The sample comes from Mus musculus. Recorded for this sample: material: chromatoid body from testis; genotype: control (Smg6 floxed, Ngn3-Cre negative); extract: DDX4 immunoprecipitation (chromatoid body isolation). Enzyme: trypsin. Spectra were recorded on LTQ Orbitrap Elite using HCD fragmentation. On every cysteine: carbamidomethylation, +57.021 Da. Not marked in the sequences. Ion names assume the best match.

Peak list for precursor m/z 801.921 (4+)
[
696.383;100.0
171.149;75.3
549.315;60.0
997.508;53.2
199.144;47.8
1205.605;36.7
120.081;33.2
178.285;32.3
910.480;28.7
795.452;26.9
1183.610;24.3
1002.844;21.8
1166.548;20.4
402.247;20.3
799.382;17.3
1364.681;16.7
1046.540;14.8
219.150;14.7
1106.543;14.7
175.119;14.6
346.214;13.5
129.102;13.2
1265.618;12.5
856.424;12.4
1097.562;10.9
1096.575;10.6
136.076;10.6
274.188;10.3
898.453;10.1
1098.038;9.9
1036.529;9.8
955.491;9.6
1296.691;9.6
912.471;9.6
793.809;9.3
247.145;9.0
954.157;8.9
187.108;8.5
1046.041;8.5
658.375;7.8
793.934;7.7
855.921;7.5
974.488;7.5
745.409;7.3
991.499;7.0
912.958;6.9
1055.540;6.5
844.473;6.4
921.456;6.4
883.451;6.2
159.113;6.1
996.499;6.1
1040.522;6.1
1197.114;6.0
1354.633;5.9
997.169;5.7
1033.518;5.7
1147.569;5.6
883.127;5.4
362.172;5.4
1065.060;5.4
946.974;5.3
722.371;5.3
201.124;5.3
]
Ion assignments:
696.383	y5+
171.149	a2+
549.315	y4+
997.508	y8+
199.144	b2+
1205.605	b22++
120.081	imm(F)
910.480	y7+
795.452	y6+
1183.610	y10+
1002.844	y26+++
1166.548	b10+
402.247	y3+
1364.681	b12+
1046.540	b19-NH3++
219.150	internal VF-CO
175.119	y1+
346.214	b3+
1265.618	b11+
1096.575	y9+
136.076	imm(Y)
274.188	y2+
898.453	b16++
1296.691	y11+
247.145	internal VF
187.108	internal VS
1046.041	b19-H2O++
159.113	internal VS-CO
1033.518	b9-H2O+
362.172	internal FVD
201.124	internal LS
Suggested sequence: VVFVDYGDRDVVSTKDILSVSDVFFQVR
Confidence in the match: 0.99
Formula: C146H226N36O45
Theoretical neutral mass: 3203.6503 Da
Matched intensity: 72%
Protein match: Tudor domain-containing protein 6 (Tdrd6, P61407)
Position in protein: 853-880
Organism: Mus musculus
Precursor neutral mass: 3203.655 Da